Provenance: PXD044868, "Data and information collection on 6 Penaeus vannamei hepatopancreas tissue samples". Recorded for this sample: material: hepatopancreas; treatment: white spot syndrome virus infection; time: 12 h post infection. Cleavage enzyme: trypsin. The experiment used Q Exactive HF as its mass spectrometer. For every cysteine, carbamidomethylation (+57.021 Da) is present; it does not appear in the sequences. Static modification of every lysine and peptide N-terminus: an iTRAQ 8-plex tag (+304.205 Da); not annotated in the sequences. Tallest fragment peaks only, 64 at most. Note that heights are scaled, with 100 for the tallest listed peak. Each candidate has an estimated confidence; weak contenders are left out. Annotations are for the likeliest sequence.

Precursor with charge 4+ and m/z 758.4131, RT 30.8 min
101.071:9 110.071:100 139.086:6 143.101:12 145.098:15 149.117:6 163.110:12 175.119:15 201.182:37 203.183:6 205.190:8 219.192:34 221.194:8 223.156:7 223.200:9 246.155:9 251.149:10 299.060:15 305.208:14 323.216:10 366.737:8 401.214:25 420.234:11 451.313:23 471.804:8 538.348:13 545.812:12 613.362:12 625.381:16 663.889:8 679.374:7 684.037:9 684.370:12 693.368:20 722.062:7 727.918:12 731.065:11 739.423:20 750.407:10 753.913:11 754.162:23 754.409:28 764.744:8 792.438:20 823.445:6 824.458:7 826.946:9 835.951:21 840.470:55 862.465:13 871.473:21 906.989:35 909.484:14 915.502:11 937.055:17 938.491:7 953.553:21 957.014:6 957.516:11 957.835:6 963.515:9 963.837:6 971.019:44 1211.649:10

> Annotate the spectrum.
- 101.071: immonium Q
- 110.071: immonium H
- 223.156: HL-28 internal
- 251.149: HL internal
- 366.737: b4^2
- 451.313: y1
- 471.804: b6^2
- 538.348: y2
- 545.812: y7^2
- 613.362: b9^2
- 625.381: y3
- 663.889: b10^2
- 693.368: b17^3
- 727.918: b11^2
- 731.065: b18^3
- 739.423: y4
- 753.913: parent-18^4
- 754.162: parent-17^4
- 754.409: parent-17^4 13C
- 764.744: b19^3
- 792.438: b12^2
- 823.445: y5-17
- 826.946: b13-18^2
- 835.951: b13^2
- 840.470: y5
- 862.465: b14-18^2
- 871.473: b14^2
- 906.989: b15^2
- 953.553: y6
- 971.019: b16^2

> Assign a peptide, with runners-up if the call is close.
- GTLRPLPGETQESAAQHLTNSSK - 99%